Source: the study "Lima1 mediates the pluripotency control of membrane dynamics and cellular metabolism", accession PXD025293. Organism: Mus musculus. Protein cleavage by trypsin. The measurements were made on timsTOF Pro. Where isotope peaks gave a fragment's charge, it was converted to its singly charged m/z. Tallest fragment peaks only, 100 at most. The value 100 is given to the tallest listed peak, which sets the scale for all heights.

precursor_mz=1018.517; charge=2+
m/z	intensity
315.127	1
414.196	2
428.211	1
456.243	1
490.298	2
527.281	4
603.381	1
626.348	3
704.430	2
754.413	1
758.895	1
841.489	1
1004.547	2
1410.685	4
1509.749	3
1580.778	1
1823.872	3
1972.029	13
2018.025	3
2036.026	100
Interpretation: VLNEAVGAMM[Oxidation]YHTITLTR (55%); else VLNEAVGAM[Oxidation]MYHTITLTR (45%)
Source protein: C-terminal-binding protein 2 (Ctbp2, P56546)
Assigned peaks for the first candidate: y4 (490.298), y5 (603.381), y6 (704.430), y7 (841.489), y8 (1004.547), y12 (1410.685), y13 (1509.749), y14 (1580.778), y16 (1823.872), b4 (456.243), b5 (527.281), b6 (626.348), b8 (754.413), parent (2036.026)